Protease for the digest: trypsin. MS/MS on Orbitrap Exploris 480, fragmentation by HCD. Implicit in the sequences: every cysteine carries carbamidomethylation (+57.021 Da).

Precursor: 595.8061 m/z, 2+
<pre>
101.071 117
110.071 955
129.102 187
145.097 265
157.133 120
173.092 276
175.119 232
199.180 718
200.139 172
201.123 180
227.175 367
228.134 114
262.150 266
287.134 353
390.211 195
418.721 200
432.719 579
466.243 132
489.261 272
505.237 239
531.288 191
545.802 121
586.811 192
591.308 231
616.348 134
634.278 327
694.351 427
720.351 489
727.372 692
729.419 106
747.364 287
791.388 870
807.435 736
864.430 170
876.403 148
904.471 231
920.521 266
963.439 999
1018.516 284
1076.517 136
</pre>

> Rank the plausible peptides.
TANLAETLDSR
Probability correct: 0.99
Could also be: n/a

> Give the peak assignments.
175.119 -> y1, 262.150 -> y2, 591.308 -> y5, 720.351 -> y6, 791.388 -> y7, 904.471 -> y8, 1018.516 -> y9, 173.092 -> b2, 287.134 -> b3, 145.097 -> a2
Probably mixed in: LREEAQHLLVEYQR, charge 3, m/z 595.32; its peaks: 466.243 -> y3, 694.351 -> y5, 727.372 -> b6, 807.435 -> y6, 864.430 -> b7, 920.521 -> y7